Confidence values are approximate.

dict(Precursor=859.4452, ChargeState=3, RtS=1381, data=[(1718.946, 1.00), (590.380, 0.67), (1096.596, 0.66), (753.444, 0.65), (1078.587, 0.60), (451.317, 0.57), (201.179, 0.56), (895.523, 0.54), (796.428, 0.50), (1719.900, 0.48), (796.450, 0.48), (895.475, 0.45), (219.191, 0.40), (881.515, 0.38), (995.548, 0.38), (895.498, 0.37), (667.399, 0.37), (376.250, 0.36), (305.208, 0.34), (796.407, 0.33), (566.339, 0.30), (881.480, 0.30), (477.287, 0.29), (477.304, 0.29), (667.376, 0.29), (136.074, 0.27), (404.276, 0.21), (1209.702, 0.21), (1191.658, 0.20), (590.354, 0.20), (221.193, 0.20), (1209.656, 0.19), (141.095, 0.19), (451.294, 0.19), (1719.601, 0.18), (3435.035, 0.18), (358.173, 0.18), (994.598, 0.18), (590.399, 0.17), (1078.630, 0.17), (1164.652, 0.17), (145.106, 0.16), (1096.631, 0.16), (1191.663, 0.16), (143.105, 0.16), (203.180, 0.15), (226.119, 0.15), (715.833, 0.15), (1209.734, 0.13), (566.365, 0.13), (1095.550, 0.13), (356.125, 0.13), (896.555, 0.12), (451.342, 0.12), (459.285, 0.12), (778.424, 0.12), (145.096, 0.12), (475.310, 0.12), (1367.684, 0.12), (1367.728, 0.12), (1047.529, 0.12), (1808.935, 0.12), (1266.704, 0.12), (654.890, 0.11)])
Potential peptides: {"[iTRAQ8plex]-ATLYQNTLGGDGSVVETDK[iTRAQ8plex]": "almost certain"}
PTMs: an iTRAQ 8-plex tag on the N-terminus and an iTRAQ 8-plex tag on K19 | Formula: C97[13C]14H182N28[15N]2O39 | Calculated mass: 2575.3591 Da | Precursor error: -17.6 ppm | Explained intensity: 41% | Bond coverage: 14 of 18 | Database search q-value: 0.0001 | Observed mass: 2575.314 Da | Residues the ladder does not order: G10-V14
Ion assignments: 136.074 = imm Y; 376.250 = b1; 451.317 = y1; 459.285 = b2-H2O; 477.304 = b2; 566.339 = y2; 590.380 = b3; 667.399 = y3; 753.444 = b4; 778.424 = y4-H2O; 796.428 = y4; 881.515 = b5; 895.498 = y5; 995.548 = b6; 1078.587 = b7-H2O; 1096.596 = b7; 1191.663 = b8-H2O; 1209.656 = b8; 1266.704 = b9; 1367.684 = y11

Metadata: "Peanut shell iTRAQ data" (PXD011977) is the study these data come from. The sample analysed here came from Arachis hypogaea. Conditions of this sample: run type: fraction series; material: shell; extract: high-pH reversed-phase peptide fraction; itraq channels: mixed treatment conditions. Digestion was done with trypsin. Spectra were acquired on TripleTOF 5600.